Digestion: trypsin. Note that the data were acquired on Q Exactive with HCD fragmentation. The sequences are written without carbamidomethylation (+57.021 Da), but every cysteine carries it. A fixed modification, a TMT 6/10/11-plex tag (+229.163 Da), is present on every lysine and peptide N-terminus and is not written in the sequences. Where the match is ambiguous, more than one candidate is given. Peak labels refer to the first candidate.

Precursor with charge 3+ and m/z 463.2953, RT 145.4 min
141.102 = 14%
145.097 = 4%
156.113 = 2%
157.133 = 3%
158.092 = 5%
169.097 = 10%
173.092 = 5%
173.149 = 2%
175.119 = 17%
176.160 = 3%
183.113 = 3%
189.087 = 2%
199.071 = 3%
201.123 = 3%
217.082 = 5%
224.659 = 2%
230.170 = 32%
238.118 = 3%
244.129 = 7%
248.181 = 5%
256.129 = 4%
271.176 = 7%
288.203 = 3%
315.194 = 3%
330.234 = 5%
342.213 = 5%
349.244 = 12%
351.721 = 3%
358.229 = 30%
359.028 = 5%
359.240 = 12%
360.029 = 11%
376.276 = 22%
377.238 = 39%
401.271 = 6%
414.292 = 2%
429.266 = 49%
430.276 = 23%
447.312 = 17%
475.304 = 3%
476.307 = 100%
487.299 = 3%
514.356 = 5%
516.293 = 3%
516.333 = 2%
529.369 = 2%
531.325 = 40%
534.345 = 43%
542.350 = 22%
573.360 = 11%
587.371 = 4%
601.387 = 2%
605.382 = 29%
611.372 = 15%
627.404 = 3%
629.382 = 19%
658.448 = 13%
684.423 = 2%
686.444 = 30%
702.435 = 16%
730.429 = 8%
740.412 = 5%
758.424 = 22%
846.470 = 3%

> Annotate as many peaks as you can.
376.276 (y1), 447.312 (y2), 534.345 (y3), 605.382 (y4), 702.435 (y5), 351.721 (y5++), 377.238 (b1), 476.307 (b2), 573.360 (b3), 686.444 (b4), 516.333 (y3-H2O), 587.371 (y4-H2O), 684.423 (y5-H2O), 349.244 (a1), 658.448 (a4), 141.102 (internal-PA-CO), 169.097 (internal-PA), 238.118 (internal-PAS-H2O), 256.129 (internal-PAS), 230.170 (whole tag)

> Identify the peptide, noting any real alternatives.
FVPLPASAK - high, 99%

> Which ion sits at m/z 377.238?
m/z 377.238 represents b1, namely the first residue (F), charge 1+.

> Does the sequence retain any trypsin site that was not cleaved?
None.

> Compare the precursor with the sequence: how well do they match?
The calculated m/z equals 463.2953; accordingly, the error equals 0.0 ppm.

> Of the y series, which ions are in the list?
y1, y2, y3, y4 and y5.